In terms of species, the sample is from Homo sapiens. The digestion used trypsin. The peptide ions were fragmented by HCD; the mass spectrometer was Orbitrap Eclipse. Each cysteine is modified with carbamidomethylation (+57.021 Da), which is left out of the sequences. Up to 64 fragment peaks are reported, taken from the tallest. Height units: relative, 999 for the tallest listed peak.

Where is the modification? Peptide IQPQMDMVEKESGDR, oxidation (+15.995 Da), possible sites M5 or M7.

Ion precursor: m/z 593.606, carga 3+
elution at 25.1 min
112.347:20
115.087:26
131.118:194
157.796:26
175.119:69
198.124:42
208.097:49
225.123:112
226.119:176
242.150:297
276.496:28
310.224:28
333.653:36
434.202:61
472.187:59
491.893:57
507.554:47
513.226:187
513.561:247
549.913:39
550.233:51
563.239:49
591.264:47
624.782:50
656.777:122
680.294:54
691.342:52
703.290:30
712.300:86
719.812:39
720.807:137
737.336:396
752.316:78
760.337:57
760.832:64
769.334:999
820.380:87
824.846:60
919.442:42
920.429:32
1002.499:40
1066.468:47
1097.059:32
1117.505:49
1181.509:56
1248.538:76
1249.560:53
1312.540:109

The signal assigned to y10²⁺ at 591.264, y9 at 1066.468 and y10 at 1181.509 is compatible with M7 and not with M5. IQPQMDM(+15.99)VEKESGDR, with M7 as the site.

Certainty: high
Annotation: y13²⁺ 769.334, y13-CH4SO²⁺ 737.336, b2 242.150, y13³⁺ M+1 513.561, y13³⁺ 513.226, int. QP 226.119, y12²⁺ 720.807, y11²⁺ 656.777, b2-NH3 225.123, y11 1312.540, y7 820.380, y12-NH3²⁺ 712.300, y1 175.119, y13-NH3²⁺ 760.832, y4 434.202, y14-NH3²⁺ 824.846, int. PQMD 472.187, y13-H2O²⁺ 760.337, y10 1181.509, y6 691.342, y11-CH4SO²⁺ 624.782, y5 563.239, y10-CH4SO 1117.505, y10²⁺ 591.264, y9 1066.468, y8 919.442, int. QP-CO 198.124